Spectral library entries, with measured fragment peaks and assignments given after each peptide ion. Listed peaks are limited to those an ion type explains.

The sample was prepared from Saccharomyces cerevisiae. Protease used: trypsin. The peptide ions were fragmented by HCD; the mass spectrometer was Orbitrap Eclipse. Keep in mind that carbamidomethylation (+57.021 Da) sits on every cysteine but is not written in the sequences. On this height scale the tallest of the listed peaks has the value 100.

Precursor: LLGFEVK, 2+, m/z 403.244
mz:177.101 int:16 (internal GF-CO)
mz:199.180 int:76 (a2)
mz:205.096 int:25 (internal GF)
mz:227.174 int:7 (b2)
mz:228.172 int:5 (y2-H2O)
mz:246.180 int:37 (y2)
mz:277.117 int:9 (internal FE)
mz:318.180 int:5 (internal LGF)
mz:334.139 int:44 (internal GFE)
mz:357.211 int:14 (y3-H2O)
mz:375.222 int:5 (y3)
mz:433.204 int:9 (internal GFEV)
mz:447.223 int:8 (internal LGFE)
mz:522.294 int:7 (y4)
mz:579.312 int:100 (y5)
mz:692.398 int:40 (y6)
Probability: 0.99

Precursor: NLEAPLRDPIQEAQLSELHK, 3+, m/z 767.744
mz:200.138 int:91 (a2)
mz:228.133 int:73 (b2)
mz:284.171 int:22 (y2)
mz:357.175 int:37 (b3)
mz:428.213 int:16 (b4)
mz:613.332 int:20 (y5)
mz:726.407 int:21 (y6)
mz:854.464 int:18 (y7)
mz:907.490 int:20 (y8-H2O)
mz:909.477 int:13 (b8)
mz:925.505 int:17 (y8)
mz:928.999 int:12 (y16-NH3²⁺)
mz:929.494 int:17 (y16-NH3²⁺ isotope)
mz:937.508 int:93 (y16²⁺)
mz:973.025 int:68 (y17²⁺)
mz:1028.533 int:17 (y18-H2O²⁺)
mz:1037.547 int:100 (y18²⁺)
mz:1054.541 int:19 (y9)
mz:1119.620 int:22 (b10)
Probability: 0.99

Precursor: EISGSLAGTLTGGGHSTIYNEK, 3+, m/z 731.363
mz:215.139 int:100 (a2)
mz:225.123 int:13 (b2-H2O)
mz:232.093 int:12 (internal SGS)
mz:243.134 int:23 (b2)
mz:312.158 int:16 (b3-H2O)
mz:390.200 int:14 (y3)
mz:456.211 int:16 (b5-H2O)
mz:553.265 int:26 (y4)
mz:632.307 int:24 (y12²⁺)
mz:688.841 int:36 (y13²⁺)
mz:758.882 int:19 (y15-H2O²⁺)
mz:767.886 int:49 (y15²⁺)
mz:768.386 int:63 (y15²⁺ isotope)
mz:794.396 int:12 (y16-H2O²⁺)
mz:803.406 int:65 (y16²⁺)
mz:854.428 int:15 (y7)
mz:859.943 int:26 (y17²⁺)
mz:966.485 int:13 (y20-H2O²⁺)
mz:975.489 int:32 (y20²⁺)
mz:1105.541 int:20 (y10)
mz:1162.562 int:35 (y11)
mz:1263.606 int:37 (y12)
mz:1376.687 int:13 (y13)
Probability: 0.99

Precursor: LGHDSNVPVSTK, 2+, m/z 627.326
mz:187.107 int:5 (internal VS)
mz:195.087 int:5 (internal GH)
mz:248.160 int:11 (y2)
mz:253.093 int:8 (internal HD)
mz:290.163 int:7 (b3-H2O)
mz:308.172 int:27 (b3)
mz:310.113 int:4 (internal GHD)
mz:335.193 int:35 (y3)
mz:423.199 int:17 (b4)
mz:531.314 int:58 (y5)
mz:533.269 int:8 (y10-H2O²⁺)
mz:542.276 int:100 (y10²⁺)
mz:561.784 int:5 (y11-H2O²⁺)
mz:570.787 int:31 (y11²⁺)
mz:618.318 int:18 (precursor-H2O²⁺)
mz:618.819 int:21 (precursor-NH3²⁺)
mz:624.276 int:9 (b6)
mz:630.379 int:9 (y6)
mz:695.350 int:7 (a7)
mz:723.344 int:42 (b7)
mz:744.426 int:6 (y7)
mz:831.459 int:23 (y8)
mz:919.467 int:10 (b9)
mz:946.486 int:46 (y9)
Probability: 0.99

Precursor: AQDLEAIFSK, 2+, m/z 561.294
mz:183.075 int:29 (b2-NH3)
mz:200.102 int:30 (b2)
mz:201.122 int:6 (internal DL-CO)
mz:216.133 int:3 (y2-H2O)
mz:229.117 int:4 (internal DL)
mz:234.144 int:12 (y2)
mz:243.133 int:3 (internal LE)
mz:244.092 int:4 (internal QD)
mz:298.102 int:7 (b3-NH3)
mz:314.169 int:4 (internal LEA)
mz:315.129 int:21 (b3)
mz:358.161 int:5 (internal DLE)
mz:381.212 int:30 (y3)
mz:429.197 int:18 (internal DLEA)
mz:494.296 int:10 (y4)
mz:516.771 int:10 (y9-H2O²⁺)
mz:540.227 int:4 (b5-NH3)
mz:552.785 int:3 (precursor-NH3²⁺)
mz:565.331 int:19 (y5)
mz:676.364 int:4 (y6-H2O)
mz:694.375 int:28 (y6)
mz:807.459 int:23 (y7)
mz:904.470 int:4 (y8-H2O)
mz:905.460 int:3 (y8-NH3)
mz:922.484 int:100 (y8)
mz:1033.518 int:18 (y9-NH3)
Probability: 0.99